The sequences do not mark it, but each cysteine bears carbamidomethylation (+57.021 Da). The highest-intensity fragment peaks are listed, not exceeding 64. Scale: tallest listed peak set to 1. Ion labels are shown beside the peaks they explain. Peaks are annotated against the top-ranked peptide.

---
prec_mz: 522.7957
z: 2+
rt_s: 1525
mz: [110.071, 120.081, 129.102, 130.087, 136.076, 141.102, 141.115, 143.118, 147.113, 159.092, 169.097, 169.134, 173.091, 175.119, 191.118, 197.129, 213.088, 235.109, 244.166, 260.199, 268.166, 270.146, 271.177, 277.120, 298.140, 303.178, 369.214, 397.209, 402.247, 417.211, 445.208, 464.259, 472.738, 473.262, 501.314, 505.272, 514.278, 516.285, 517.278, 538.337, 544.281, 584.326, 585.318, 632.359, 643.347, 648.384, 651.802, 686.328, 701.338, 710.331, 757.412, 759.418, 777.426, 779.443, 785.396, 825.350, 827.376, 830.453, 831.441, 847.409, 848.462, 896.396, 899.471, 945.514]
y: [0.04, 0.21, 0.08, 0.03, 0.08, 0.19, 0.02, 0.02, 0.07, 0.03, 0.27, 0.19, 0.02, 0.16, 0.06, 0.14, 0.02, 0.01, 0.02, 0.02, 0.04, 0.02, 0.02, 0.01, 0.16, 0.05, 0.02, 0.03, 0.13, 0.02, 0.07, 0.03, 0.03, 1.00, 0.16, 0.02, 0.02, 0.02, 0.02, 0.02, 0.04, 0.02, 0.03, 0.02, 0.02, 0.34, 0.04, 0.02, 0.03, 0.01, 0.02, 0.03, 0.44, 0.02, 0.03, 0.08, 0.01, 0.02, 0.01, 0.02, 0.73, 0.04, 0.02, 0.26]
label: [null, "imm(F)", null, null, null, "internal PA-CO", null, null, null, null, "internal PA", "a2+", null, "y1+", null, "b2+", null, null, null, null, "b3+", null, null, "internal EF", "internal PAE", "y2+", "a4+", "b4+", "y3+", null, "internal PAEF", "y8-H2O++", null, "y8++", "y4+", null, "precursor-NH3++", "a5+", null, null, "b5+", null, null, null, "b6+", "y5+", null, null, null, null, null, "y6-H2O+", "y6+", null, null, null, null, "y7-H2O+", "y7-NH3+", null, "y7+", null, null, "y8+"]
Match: VPAEFVVQR - 99%
Formula: C48H77N13O13
Theoretical neutral mass: 1043.5764 Da
Error: +0.4 ppm
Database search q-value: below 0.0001

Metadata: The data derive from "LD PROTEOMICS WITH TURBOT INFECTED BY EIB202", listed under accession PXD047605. This sample is of Scophthalmus maximus origin. Sample conditions: material: liver lipid droplets; time: 48 hours post-injection; treatment: PBS injection (control). The protease here was trypsin. MS2 spectra: HCD, acquired on Q Exactive HF.